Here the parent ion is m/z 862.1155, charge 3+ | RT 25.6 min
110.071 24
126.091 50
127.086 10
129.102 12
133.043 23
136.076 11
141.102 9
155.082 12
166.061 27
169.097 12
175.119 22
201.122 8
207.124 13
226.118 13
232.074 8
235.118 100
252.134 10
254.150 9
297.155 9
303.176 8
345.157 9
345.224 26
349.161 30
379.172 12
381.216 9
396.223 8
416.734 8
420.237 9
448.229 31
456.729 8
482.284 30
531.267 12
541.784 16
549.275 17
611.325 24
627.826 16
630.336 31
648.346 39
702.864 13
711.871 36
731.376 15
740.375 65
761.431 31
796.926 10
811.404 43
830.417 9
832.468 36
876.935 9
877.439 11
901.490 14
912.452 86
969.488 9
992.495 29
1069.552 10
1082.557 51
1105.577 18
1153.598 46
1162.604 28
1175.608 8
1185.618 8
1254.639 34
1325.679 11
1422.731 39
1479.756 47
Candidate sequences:
1. PHNVTVIAC(cam)IGPATAK(ac)TAEEHGLR (99%)
Elemental formula: C111H182N34O35S
Calculated monoisotopic mass: 2583.3228 Da
Intensity explained: 89%
Cleavages seen: 21 of 23
Source protein: uroporphyrinogen-III C-methyltransferase (SCO3317, Q9WX17)
Neutral mass: 2583.325 Da
Identified fragments: immonium H 110.071, immonium K(ac)-NH3 126.091, int(GP-CO) 127.086, immonium C(cam) 133.043, int(PA-CO) 141.102, int(GP) 155.082, int(PA) 169.097, y1 175.119, int(VT) 201.122, a2 207.124, int(GPA) 226.118, int(AC(cam)) 232.074, b2 235.118, int(IAC(cam)) 345.157, y3 345.224, b3 349.161, b7++ 381.216, b8++ 416.734, a4 420.237, b4 448.229, y8++ 456.729, y4 482.284, b5-H2O 531.267, y9++ 541.784, b5 549.275, y5 611.325, y11++ 627.826, b12++ 630.336, b6 648.346, y13-H2O++ 702.864, y13++ 711.871, y14-H2O++ 731.376, y6 740.375, b7 761.431, y15++ 796.926, y7 811.404, b8 832.468, y16++ 876.935, y16++ isotope 877.439, y8 912.452, b9 992.495, y9 1082.557, b10 1105.577, y10 1153.598, b11 1162.604, y22++ 1175.608, y11 1254.639, y12 1325.679, y13 1422.731, y14 1479.756

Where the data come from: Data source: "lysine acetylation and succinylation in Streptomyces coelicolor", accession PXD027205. Species of origin: Streptomyces coelicolor. The study maps lysine acetylation and succinylation in Streptomyces coelicolor and tests how deleting the sirtuin-type deacylases CobB1 and CobB2 changes them. Wild type was profiled for the acetylome, and wild type, ∆SccobB1 and ∆SccobB2 were quantified in three biological replicates after antibody enrichment of acetylated or succinylated peptides. Experimental condition: strain: M145; material: mycelium cells; medium: TSB with 50 mM glucose; time: log phase, 2 days. Protease for the digest: trypsin. The peptide ions were fragmented by HCD; the mass spectrometer was Q Exactive HF-X.